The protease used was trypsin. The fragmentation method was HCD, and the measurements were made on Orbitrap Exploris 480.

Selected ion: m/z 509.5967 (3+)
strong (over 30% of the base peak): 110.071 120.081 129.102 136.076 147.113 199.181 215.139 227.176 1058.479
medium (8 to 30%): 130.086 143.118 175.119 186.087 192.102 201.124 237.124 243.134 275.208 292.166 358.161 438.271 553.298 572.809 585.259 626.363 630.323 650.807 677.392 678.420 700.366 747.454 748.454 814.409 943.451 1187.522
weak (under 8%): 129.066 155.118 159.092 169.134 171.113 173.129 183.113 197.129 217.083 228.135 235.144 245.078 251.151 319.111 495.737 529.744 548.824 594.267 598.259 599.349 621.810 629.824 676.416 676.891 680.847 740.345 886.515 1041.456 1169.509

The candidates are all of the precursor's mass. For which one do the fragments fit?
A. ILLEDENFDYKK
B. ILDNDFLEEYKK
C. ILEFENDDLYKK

Answer A: ILLEDENFDYKK.

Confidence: almost certain, 99%
Fragment ions:
147.113 y1 +K
275.208 y2 +K
438.271 y3 +Y
553.298 y4 +D
700.366 y5 +F
814.409 y6 +N
943.451 y7 +E
1058.479 y8 +D
529.744 y8^2
1187.522 y9 +E
594.267 y9^2
650.807 y10^2 +L
227.176 b2 +IL
129.102 y1-H2O
130.086 y1-NH3
1041.456 y8-NH3
1169.509 y9-H2O
585.259 y9-H2O^2
199.181 a2
215.139 internal LE-CO
217.083 internal ED-CO
243.134 internal LE
245.078 internal ED
292.166 internal YK
358.161 internal LED
120.081 imm(F)
136.076 imm(Y)